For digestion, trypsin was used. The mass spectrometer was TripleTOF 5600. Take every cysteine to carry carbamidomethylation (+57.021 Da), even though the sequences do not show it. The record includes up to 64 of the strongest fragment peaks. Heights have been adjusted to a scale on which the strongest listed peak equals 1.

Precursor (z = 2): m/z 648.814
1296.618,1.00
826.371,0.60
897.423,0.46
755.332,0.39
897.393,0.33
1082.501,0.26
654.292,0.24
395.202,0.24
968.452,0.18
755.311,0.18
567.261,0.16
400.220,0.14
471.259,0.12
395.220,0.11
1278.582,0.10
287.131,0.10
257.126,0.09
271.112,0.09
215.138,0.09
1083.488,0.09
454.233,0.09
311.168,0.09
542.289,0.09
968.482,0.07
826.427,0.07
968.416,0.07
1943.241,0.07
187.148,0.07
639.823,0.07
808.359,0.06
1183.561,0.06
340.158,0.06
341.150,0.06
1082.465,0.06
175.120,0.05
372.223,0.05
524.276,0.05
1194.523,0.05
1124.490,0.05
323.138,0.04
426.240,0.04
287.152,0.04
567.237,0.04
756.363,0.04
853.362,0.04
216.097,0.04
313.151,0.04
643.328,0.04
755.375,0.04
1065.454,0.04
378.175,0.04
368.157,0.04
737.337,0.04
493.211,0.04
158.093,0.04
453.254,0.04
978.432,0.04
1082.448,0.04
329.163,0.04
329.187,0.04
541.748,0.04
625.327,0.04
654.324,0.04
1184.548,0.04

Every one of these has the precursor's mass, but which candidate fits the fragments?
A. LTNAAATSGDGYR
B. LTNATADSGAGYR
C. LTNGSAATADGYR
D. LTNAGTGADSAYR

Candidate A: LTNAAATSGDGYR.

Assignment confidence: 0.99
Fragment ions:
mz,ion
158.09,y1-17
175.12,y1
215.14,b2
216.10,int TN
257.13,int NAA
311.17,b3-18
329.19,b3
372.22,a4
378.18,y7(2+)
395.20,y3
400.22,b4
453.25,b5-18
454.23,b5-17
471.26,b5
493.21,y4-17
524.28,b6-18
541.75,y11(2+)
542.29,b6
567.26,y5
625.33,b7-18
654.29,y6
755.33,y7
808.36,y8-18
826.37,y8
897.39,y9
968.45,y10
1065.45,y11-17
1082.50,y11
1296.62,precursor